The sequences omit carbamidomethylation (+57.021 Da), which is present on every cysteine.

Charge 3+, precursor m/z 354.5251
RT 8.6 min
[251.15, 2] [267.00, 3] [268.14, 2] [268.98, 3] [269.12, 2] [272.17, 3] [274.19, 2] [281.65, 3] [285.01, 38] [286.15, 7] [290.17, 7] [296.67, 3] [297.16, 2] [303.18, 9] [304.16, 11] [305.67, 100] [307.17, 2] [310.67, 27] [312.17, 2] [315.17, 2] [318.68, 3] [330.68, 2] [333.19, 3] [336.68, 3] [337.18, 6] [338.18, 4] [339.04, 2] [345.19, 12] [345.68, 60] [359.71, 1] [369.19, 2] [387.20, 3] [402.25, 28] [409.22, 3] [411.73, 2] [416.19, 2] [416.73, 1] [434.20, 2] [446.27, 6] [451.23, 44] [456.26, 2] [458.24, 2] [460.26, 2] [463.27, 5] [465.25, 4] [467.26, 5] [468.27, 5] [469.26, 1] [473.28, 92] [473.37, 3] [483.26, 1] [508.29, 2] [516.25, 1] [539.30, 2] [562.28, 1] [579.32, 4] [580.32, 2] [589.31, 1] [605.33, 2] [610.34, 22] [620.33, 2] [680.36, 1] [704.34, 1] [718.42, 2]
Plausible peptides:
1. GATNLHGHVR - fairly confident
Elemental formula: C44H72N18O13
Theoretical neutral mass: 1060.5526 Da
Intensity explained: 3%
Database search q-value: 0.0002
Measured neutral mass: 1060.553 Da
Order not shown by the fragments: G1-A2, G7-H8, V9-R10
Fragment assignments: y(2) 274.19 | y(4) 468.27 | y(5) 605.33 | y(6) 718.42 | y(6)++ 359.71 | y(7)++ 416.73 | y(8)++ 467.26

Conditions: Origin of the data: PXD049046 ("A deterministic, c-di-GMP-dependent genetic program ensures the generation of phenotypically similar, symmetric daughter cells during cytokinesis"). Source organism: Myxococcus xanthus. Cells with biotin 100 µM and cephalexin 35 µg/ml for 4 h; RIPA lysis, streptavidin bead enrichment, on-bead trypsin digest, C18 desalting; nanoLC C18 40 min gradient, Orbitrap Exploris 480, data-dependent acquisition. Enzymatic digestion was performed using trypsin. Data were collected with HCD fragmentation on Orbitrap Exploris 480.